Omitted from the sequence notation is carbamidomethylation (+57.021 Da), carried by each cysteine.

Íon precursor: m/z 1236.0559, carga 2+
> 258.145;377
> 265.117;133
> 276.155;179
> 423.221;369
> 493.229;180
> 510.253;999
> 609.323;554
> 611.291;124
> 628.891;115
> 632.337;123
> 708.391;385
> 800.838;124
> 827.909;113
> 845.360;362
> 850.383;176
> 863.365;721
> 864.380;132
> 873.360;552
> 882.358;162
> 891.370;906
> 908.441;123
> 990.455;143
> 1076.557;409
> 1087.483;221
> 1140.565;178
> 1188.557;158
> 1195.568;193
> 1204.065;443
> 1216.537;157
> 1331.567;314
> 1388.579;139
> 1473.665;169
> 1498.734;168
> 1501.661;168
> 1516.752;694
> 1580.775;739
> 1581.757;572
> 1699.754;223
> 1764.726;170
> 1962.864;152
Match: YTIDCTHPVEDGIM[Oxidation]DVVSFEK [very strong]
Theoretical neutral mass: 2470.1032 Da
Precursor mass error: -2.4 ppm
Matched intensity: 68%
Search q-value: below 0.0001
Source protein: Large ribosomal subunit protein eL22 (MEDL_2875, A0A8S3PTP6)
Taxon: Mytilus edulis
Neutral mass: 2470.097 Da
Order taken from the database: Y1-T2, I3-D4, C5-H7, P8-V9, M14-D15, E20-K21
What each peak is:
y2: 276.155
y3: 423.221
y4: 510.253
y5: 609.323
y6: 708.391
y10: 1140.565
y14: 1580.775
b2: 265.117
b4: 493.229
b7: 891.370
b9: 1087.483
b10: 1216.537
b11: 1331.567
b12: 1388.579
b13: 1501.661
b15²⁺: 882.358
y2-H2O: 258.145
y10-CH4SO: 1076.557
y14-CH4SO: 1516.752
b7-H2O: 873.360
a13: 1473.665
precursor-CH4SO²⁺: 1204.065

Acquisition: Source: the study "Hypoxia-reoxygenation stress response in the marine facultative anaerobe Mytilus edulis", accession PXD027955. Sample source (organism): Mytilus edulis. Sample conditions: material: digestive gland mitochondria; extract: phosphoprotein enrichment; treatment: hypoxia-reoxygenation (10 min anoxia, 15 min reoxygenation). Digestion enzyme: trypsin. Tandem mass spectra were obtained on Q Exactive.